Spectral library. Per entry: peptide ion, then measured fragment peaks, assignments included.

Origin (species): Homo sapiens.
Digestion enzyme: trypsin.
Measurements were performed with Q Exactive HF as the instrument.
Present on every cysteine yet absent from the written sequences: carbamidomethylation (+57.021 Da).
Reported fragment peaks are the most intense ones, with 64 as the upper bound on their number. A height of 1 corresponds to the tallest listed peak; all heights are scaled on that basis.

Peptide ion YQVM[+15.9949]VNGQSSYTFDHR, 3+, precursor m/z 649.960
```text
1) 136.0757 / 1.00 = Y immonium
2) 312.1778 / 0.81 = y2
3) 292.1291 / 0.40 = b2
4) 181.0972 / 0.34
5) 675.3207 / 0.26 = y5
6) 247.1111 / 0.22 = int VM[+15.9949]
7) 1012.4474 / 0.22 = y8
8) 175.1191 / 0.18 = y1
9) 166.0863 / 0.16
10) 838.3851 / 0.15 = y6
11) 925.4152 / 0.15 = y7
12) 574.2723 / 0.13 = y4
13) 357.1770 / 0.12
14) 275.1029 / 0.11 = b2-NH3
15) 391.1975 / 0.09 = b3
16) 249.1592 / 0.09
17) 538.2294 / 0.08 = b4
18) 358.1414 / 0.08
19) 219.1161 / 0.08 = int VM[+15.9949]-CO
20) 1311.5707 / 0.07 = y11
21) 587.3034 / 0.07
22) 427.2052 / 0.07 = y3
23) 258.1083 / 0.07
24) 119.0493 / 0.07
25) 277.1544 / 0.06
26) 183.1131 / 0.06
27) 1197.5281 / 0.06 = y10
28) 405.2130 / 0.05
29) 143.1178 / 0.05
30) 753.3532 / 0.05
31) 110.0716 / 0.05 = H immonium
32) 186.0872 / 0.05 = int GQ
33) 346.1789 / 0.05 = int VM[+15.9949]V
34) 172.0717 / 0.05 = int NG
35) 994.4355 / 0.05 = y8-H2O
36) 118.0866 / 0.04
37) 155.1178 / 0.04
38) 637.3013 / 0.04 = b5
39) 147.0443 / 0.04
40) 290.0805 / 0.04
41) 1410.6444 / 0.04 = y12
42) 294.1666 / 0.04 = y2-H2O
43) 258.0759 / 0.04
44) 230.0843 / 0.04
45) 283.1039 / 0.04
46) 120.0810 / 0.04 = F immonium
47) 223.1076 / 0.03
48) 169.0606 / 0.03
49) 214.1185 / 0.03 = int VN
50) 503.1960 / 0.03
51) 271.1396 / 0.03 = int VNG
52) 421.1721 / 0.03
53) 199.0712 / 0.03
54) 133.0429 / 0.03
55) 181.0605 / 0.03
56) 129.0659 / 0.03
57) 1294.5469 / 0.03 = y11-NH3
58) 229.1183 / 0.03
59) 407.1605 / 0.03
60) 129.1023 / 0.03
61) 656.2904 / 0.03 = y11(2+)
62) 474.2371 / 0.03 = b4-CH4SO
63) 418.1734 / 0.03 = int M[+15.9949]VNG
64) 404.6869 / 0.03
```
Match probability: 0.99

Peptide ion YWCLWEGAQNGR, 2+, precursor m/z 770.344
```text
1) 917.4217 / 1.00 = y8
2) 602.3000 / 0.77 = y6
3) 1190.5367 / 0.72 = y10
4) 191.0814 / 0.68
5) 731.3422 / 0.63 = y7
6) 1030.5055 / 0.59 = y9
7) 322.1547 / 0.53 = a2
8) 350.1496 / 0.52 = b2
9) 136.0756 / 0.40 = Y immonium
10) 510.1803 / 0.31 = b3
11) 246.1269 / 0.25 = int CL-CO
12) 159.0916 / 0.22 = W immonium
13) 133.0430 / 0.20 = C(cam) immonium
14) 419.1708 / 0.19
15) 187.0865 / 0.13
16) 460.2010 / 0.12 = int WCL
17) 474.2416 / 0.12 = y4
18) 274.1216 / 0.12 = int CL
19) 130.0650 / 0.10
20) 347.1169 / 0.09 = int WC
21) 132.0808 / 0.09
22) 545.2794 / 0.09 = y5
23) 900.3950 / 0.08 = y8-NH3
24) 713.3307 / 0.07 = y7-H2O
25) 346.1833 / 0.07 = y3
26) 302.1131 / 0.07
27) 1173.5129 / 0.07 = y10-NH3
28) 232.1401 / 0.06 = y2
29) 381.1226 / 0.06
30) 175.1190 / 0.05 = y1
31) 393.1216 / 0.05
32) 714.3180 / 0.05 = y7-NH3
33) 329.1571 / 0.05 = y3-NH3
34) 367.1759 / 0.04
35) 585.2699 / 0.04 = y6-NH3
36) 369.1918 / 0.04
37) 316.1286 / 0.03 = int WE
38) 319.1218 / 0.03 = int WC-CO
39) 1013.4836 / 0.03 = y9-NH3
40) 482.1857 / 0.03 = a3
41) 158.0923 / 0.03 = y1-NH3
42) 532.2540 / 0.03
43) 197.1659 / 0.03
44) 277.1332 / 0.03
45) 1172.5283 / 0.03 = y10-H2O
46) 623.2626 / 0.03 = b4
47) 883.3727 / 0.03
48) 457.2144 / 0.03 = y4-NH3
49) 305.1275 / 0.03
50) 170.0600 / 0.03
51) 899.4066 / 0.03 = y8-H2O
52) 945.4848 / 0.02
53) 256.1079 / 0.02
54) 163.0864 / 0.02
55) 765.3498 / 0.02
56) 881.3989 / 0.02
57) 169.0758 / 0.02
58) 300.1705 / 0.02 = int LW
59) 119.0491 / 0.01
60) 257.1241 / 0.01 = int GAQ
61) 432.2062 / 0.01
62) 112.0872 / 0.01 = R-NH3 immonium
63) 290.1137 / 0.01
64) 1376.6105 / 0.01 = y11
```
Match probability: 0.99

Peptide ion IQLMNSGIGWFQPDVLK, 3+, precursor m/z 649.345
```text
1) 571.3447 / 1.00 = y5
2) 159.0917 / 0.97 = W immonium
3) 120.0810 / 0.68 = F immonium
4) 846.4716 / 0.52 = y7
5) 312.1554 / 0.44 = int PDV
6) 242.1497 / 0.42 = b2
7) 682.3774 / 0.32 = y6-NH3
8) 375.2028 / 0.31
9) 244.1078 / 0.29 = int GW
10) 229.1544 / 0.28
11) 132.0808 / 0.26
12) 216.1132 / 0.25 = int GW-CO
13) 1089.5732 / 0.23 = y9
14) 213.0869 / 0.23 = int PD
15) 276.1343 / 0.21 = int FQ
16) 130.0651 / 0.21
17) 355.2341 / 0.20 = b3
18) 262.1181 / 0.20
19) 260.1962 / 0.17 = y2
20) 359.2651 / 0.15 = y3
21) 147.1129 / 0.15 = y1
22) 335.1730 / 0.15
23) 425.2392 / 0.13 = int PDVL
24) 234.1238 / 0.13
25) 131.1180 / 0.12
26) 187.0867 / 0.12
27) 681.3900 / 0.12 = y6-H2O
28) 165.1025 / 0.11
29) 744.3711 / 0.11 = b7
30) 259.1040 / 0.10 = int NSG
31) 699.4040 / 0.10 = y6
32) 727.3451 / 0.09 = b7-NH3
33) 474.2915 / 0.09 = y4
34) 130.0862 / 0.08 = y1-NH3
35) 129.1021 / 0.08 = y1-H2O
36) 395.1918 / 0.08
37) 284.1605 / 0.08
38) 397.2433 / 0.07
39) 136.0755 / 0.07
40) 503.2281 / 0.07
41) 1032.5477 / 0.07 = y8
42) 215.1388 / 0.07
43) 205.0972 / 0.07
44) 357.1922 / 0.06 = int IGW
45) 217.1362 / 0.06 = int LM-CO
46) 423.1854 / 0.06
47) 214.1546 / 0.04 = a2
48) 587.2844 / 0.04
49) 553.3356 / 0.04 = y5-H2O
50) 170.0598 / 0.04
51) 225.1233 / 0.04 = b2-NH3
52) 245.1306 / 0.04 = int LM
53) 306.1600 / 0.04
54) 373.1897 / 0.03 = int QLM
55) 202.0821 / 0.03 = int NS
56) 331.1063 / 0.03
57) 187.1075 / 0.03
58) 355.1600 / 0.03
59) 242.1857 / 0.03 = y2-H2O
60) 289.1332 / 0.03
61) 462.2125 / 0.03 = int WFQ
62) 143.1179 / 0.03
63) 784.3646 / 0.03
64) 599.2855 / 0.03
```
Match probability: 0.99

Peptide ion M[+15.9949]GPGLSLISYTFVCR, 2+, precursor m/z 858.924
```text
1) 932.4308 / 1.00 = y7
2) 1245.6317 / 0.99 = y10
3) 1045.5166 / 0.65 = y8
4) 1158.5991 / 0.46 = y9
5) 408.2246 / 0.27 = b5-CH4SO
6) 444.2290 / 0.22 = a5
7) 845.3993 / 0.21 = y6
8) 155.0818 / 0.20 = int GP
9) 175.1191 / 0.18 = y1
10) 682.3354 / 0.17 = y5
11) 359.1387 / 0.17 = b4
12) 1358.7146 / 0.16 = y11
13) 136.0760 / 0.15 = Y immonium
14) 337.1884 / 0.14
15) 472.2237 / 0.14 = b5
16) 581.2870 / 0.14 = y4
17) 205.0640 / 0.13 = b2
18) 384.1871 / 0.12
19) 201.1239 / 0.12 = int LS
20) 297.1924 / 0.11
21) 335.1502 / 0.11 = y2
22) 331.1445 / 0.11 = a4
23) 541.2443 / 0.10 = b6-H2O
24) 1415.7380 / 0.10 = y12
25) 450.2717 / 0.10
26) 267.1096 / 0.10
27) 355.1982 / 0.10 = int PGLS
28) 249.1605 / 0.10
29) 295.1412 / 0.10 = b4-CH4SO
30) 427.2021 / 0.09
31) 271.1044 / 0.09
32) 273.1275 / 0.09
33) 212.1034 / 0.09 = int GPG
34) 608.3414 / 0.08 = b7-CH4SO
35) 380.2297 / 0.08
36) 268.1661 / 0.08 = int PGL
37) 790.3889 / 0.08
38) 1074.5029 / 0.08
39) 172.1085 / 0.08
40) 434.2190 / 0.07 = y3
41) 227.1761 / 0.07 = int LI
42) 210.0878 / 0.07
43) 318.1238 / 0.07 = y2-NH3
44) 1327.6832 / 0.07
45) 1073.5070 / 0.07
46) 1513.7899 / 0.07 = y13 iso1
47) 177.0695 / 0.07 = a2
48) 289.1151 / 0.07
49) 497.2745 / 0.07
50) 1512.7948 / 0.06 = y13
51) 402.1991 / 0.06
52) 277.1547 / 0.06
53) 477.2482 / 0.06
54) 229.1189 / 0.06
55) 280.1658 / 0.06
56) 721.4250 / 0.05 = b8-CH4SO
57) 240.1715 / 0.04
58) 468.2818 / 0.04 = int PGLSL
59) 440.2875 / 0.04
60) 120.0812 / 0.04 = F immonium
61) 1579.7996 / 0.04
62) 187.1445 / 0.04
63) 1326.6783 / 0.03
64) 1227.6193 / 0.03 = y10-H2O
```
Match probability: 0.99

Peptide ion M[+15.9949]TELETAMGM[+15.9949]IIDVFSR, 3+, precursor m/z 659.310
```text
1) 736.3988 / 1.00 = y6
2) 623.3149 / 0.97 = y5
3) 508.2869 / 0.59 = y4
4) 849.4818 / 0.54 = y7
5) 989.5421 / 0.31 = y9-CH4SO
6) 774.3329 / 0.29 = b7-H2O
7) 120.0810 / 0.27 = F immonium
8) 196.5343 / 0.22
9) 249.0902 / 0.20 = b2
10) 409.2197 / 0.19 = y3
11) 205.0641 / 0.18 = int GM[+15.9949]
12) 175.1189 / 0.17 = y1
13) 188.0377 / 0.16
14) 159.0917 / 0.10
15) 980.4048 / 0.10 = b9
16) 378.1329 / 0.10 = b3
17) 336.1048 / 0.09 = int MGM[+15.9949]
18) 703.2957 / 0.08 = b6-H2O
19) 491.2169 / 0.07 = b4
20) 792.3411 / 0.07 = b7
21) 185.0924 / 0.06 = b2-CH4SO
22) 229.1186 / 0.06 = int ID
23) 392.1929 / 0.06 = y3-NH3
24) 514.1941 / 0.06
25) 199.1810 / 0.06
26) 233.1310 / 0.06
27) 243.1339 / 0.06 = int EL
28) 112.6395 / 0.06
29) 124.0395 / 0.06
30) 245.1252 / 0.05 = y2-NH3
31) 262.1503 / 0.05 = y2
32) 228.1341 / 0.05
33) 160.5119 / 0.04
```
Match probability: 0.85
Also possible: M[+15.9949]TELETAM[+15.9949]GMIIDVFSR | 0.15